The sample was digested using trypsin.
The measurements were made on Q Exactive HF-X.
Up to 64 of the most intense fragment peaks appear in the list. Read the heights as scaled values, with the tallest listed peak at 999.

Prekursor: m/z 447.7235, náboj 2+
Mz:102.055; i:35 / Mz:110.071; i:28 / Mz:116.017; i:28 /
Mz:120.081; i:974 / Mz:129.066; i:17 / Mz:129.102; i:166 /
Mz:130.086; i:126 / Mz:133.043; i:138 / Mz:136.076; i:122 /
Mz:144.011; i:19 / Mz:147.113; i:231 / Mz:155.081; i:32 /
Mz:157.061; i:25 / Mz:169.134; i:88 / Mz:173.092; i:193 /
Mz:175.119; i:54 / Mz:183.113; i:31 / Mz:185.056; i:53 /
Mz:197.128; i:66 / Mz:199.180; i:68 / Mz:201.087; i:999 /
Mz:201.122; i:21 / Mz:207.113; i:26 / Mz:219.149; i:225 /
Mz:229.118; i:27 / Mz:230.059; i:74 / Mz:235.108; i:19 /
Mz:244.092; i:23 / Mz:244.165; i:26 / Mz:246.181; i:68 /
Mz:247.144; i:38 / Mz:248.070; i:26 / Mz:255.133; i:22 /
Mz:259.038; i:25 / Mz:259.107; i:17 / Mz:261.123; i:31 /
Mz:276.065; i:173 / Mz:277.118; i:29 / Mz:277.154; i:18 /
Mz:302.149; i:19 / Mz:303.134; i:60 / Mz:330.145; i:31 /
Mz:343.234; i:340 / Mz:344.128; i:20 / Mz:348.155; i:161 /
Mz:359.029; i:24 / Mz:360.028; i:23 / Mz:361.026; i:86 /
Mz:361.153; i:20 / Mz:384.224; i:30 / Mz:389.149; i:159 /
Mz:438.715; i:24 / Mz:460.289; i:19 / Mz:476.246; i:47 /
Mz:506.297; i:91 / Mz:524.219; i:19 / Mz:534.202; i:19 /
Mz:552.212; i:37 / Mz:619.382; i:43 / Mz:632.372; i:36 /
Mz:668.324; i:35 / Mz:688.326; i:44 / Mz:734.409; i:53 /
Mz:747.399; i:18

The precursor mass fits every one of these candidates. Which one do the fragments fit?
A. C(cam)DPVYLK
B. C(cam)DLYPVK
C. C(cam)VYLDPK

Best fit: B

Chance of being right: 99%
Peak annotations: 147.113 = y1 | 246.181 = y2 | 343.234 = y3 | 506.297 = y4 | 619.382 = y5 | 734.409 = y6 | 276.065 = b2 | 389.149 = b3 | 552.212 = b4 | 129.102 = y1-H2O | 130.086 = y1-NH3 | 534.202 = b4-H2O | 133.043 = a1 | 248.070 = a2 | 361.153 = a3 | 524.219 = a4 | 438.715 = prec-H2O^2 | 136.076 = immonium Y